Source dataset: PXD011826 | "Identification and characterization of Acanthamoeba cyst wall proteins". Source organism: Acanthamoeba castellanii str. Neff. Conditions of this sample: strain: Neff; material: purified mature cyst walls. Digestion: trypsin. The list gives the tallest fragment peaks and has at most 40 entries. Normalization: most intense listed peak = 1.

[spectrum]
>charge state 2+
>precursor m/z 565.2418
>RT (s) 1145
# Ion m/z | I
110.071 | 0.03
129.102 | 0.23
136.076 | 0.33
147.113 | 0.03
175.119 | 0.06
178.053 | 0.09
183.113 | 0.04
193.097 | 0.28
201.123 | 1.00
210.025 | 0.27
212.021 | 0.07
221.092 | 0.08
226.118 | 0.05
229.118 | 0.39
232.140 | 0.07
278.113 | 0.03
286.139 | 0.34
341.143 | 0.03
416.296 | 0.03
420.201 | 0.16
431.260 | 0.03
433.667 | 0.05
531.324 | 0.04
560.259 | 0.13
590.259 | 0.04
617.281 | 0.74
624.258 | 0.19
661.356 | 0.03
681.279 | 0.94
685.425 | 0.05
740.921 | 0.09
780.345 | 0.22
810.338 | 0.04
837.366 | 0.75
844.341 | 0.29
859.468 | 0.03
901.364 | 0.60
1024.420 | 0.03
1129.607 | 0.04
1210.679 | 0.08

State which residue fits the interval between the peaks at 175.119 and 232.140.
The gap is 57.021, which matches glycine (G), residue mass 57.021.

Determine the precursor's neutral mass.
1128.469 Da, obtained as 2 × (m/z − 1.00728).

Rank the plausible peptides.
{"DLGYGGM[Oxidation]GMGR": 0.98}

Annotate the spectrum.
175.119 y1
232.140 y2
420.201 y4
624.258 y6
681.279 y7
341.143 y7^2
844.341 y8
901.364 y9
229.118 b2
286.139 b3
560.259 y6-64
617.281 y7-64
780.345 y8-64
837.366 y9-64
201.123 a2
193.097 internal GY-28
221.092 internal GY
278.113 internal GYG
136.076 imm. Y

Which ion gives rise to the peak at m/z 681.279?
m/z 681.279 = y7; the last 7 residues (GGMGMGR), charge 1+.

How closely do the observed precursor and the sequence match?
theoretical_mz=565.2419; error=-0.1 ppm.

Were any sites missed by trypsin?
Missed cleavages: none.